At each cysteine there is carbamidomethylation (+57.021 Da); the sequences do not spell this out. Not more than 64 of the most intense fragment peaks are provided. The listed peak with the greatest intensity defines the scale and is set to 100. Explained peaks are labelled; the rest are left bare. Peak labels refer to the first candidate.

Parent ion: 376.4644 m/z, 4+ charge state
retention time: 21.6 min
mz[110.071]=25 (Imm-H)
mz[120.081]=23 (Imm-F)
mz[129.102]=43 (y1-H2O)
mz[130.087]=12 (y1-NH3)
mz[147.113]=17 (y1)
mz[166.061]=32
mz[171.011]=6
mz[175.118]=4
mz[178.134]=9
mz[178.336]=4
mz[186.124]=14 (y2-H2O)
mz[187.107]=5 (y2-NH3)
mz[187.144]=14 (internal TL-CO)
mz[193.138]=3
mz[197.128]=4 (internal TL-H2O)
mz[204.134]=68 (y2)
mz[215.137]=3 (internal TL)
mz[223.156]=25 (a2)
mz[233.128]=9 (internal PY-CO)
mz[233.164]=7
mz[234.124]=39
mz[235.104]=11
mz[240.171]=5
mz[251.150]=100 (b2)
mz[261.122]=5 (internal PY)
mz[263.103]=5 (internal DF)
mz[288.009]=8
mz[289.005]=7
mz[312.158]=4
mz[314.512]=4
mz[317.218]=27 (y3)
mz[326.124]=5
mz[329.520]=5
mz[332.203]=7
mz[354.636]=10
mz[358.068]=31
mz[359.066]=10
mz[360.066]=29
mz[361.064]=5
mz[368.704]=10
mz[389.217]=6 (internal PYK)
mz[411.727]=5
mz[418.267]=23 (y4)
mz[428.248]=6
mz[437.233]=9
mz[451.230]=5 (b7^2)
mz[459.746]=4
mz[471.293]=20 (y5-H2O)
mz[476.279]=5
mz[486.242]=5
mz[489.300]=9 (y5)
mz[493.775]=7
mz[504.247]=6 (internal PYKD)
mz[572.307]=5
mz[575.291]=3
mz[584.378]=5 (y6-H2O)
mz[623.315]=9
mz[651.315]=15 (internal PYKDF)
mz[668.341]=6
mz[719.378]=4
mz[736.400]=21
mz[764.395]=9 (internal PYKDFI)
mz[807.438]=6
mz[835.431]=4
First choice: LHPYKDFIATLGK
Probability: 99%
Chemical formula: C72H111N17O18
Monoisotopic mass: 1501.8293 Da
Error: -0.5 ppm
Cleavages seen: 7 of 12
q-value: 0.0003
Protein's organism: Homo sapiens
Order not shown by the fragments: L1-H2, P3-F7

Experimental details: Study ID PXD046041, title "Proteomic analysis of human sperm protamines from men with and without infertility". Material from Homo sapiens was analysed. Proteins were digested with trypsin. Spectrometer: Orbitrap Fusion Lumos.